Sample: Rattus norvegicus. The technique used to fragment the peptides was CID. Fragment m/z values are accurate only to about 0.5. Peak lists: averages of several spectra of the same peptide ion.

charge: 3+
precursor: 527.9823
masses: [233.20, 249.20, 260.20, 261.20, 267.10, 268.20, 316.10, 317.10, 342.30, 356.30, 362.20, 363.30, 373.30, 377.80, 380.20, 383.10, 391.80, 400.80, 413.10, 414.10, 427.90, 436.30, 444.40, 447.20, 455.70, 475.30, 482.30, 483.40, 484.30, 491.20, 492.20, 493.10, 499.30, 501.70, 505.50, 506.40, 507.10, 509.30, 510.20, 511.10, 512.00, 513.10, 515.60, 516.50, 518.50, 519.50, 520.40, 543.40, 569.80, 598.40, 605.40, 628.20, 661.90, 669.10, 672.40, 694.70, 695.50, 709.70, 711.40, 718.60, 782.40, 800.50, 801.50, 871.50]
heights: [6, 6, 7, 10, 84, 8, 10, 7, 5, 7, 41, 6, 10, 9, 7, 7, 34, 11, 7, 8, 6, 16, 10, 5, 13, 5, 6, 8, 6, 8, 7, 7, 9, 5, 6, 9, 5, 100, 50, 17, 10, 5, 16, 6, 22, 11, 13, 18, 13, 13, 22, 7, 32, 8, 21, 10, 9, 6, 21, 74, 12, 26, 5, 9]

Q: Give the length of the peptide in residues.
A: Length: 14 residues.

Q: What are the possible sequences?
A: NRLDVLAQEVALLK (prob. 99%)

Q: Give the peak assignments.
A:
260.20 → y_2
373.30 → y_3
391.80 → b_7++
400.80 → y_7++
436.30 → y_8++
444.40 → y_4
455.70 → b_8++
482.30 → b_4-NH3
499.30 → b_4
520.40 → b_9++
543.40 → y_5
569.80 → b_10++
598.40 → b_5
605.40 → b_11++
661.90 → b_12++
672.40 → y_6
711.40 → b_6
718.60 → b_13++
782.40 → b_7
800.50 → y_7
801.50 → y_7 iso1
871.50 → y_8

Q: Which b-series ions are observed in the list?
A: b4, b5, b6, b7, b8, b9, b10, b11, b12 and b13.